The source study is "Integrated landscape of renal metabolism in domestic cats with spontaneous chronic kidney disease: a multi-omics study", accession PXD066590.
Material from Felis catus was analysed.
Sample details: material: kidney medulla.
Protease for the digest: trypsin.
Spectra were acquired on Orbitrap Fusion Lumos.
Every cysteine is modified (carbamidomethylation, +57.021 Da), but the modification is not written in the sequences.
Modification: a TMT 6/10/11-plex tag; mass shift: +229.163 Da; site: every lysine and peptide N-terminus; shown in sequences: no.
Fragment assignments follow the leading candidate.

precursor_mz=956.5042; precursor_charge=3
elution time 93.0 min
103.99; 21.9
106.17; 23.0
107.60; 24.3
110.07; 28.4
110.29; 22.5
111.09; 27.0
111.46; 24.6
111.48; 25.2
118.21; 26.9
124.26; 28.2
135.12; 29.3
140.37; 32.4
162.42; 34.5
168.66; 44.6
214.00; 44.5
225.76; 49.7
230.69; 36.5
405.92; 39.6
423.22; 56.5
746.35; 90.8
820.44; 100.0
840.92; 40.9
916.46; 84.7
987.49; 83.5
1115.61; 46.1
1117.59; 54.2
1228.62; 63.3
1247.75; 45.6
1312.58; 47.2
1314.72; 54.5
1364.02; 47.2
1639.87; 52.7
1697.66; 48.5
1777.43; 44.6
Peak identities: 1639.87 y14 | 820.44 y14++ | 746.35 b5 | 916.46 b7 | 987.49 b8 | 1228.62 b10 | 1117.59 y20-NH3++ | 110.07 imm(H)
Matches: {"GTDNEVAALQPPLVQLHEGHPYPR": "low, 60%"}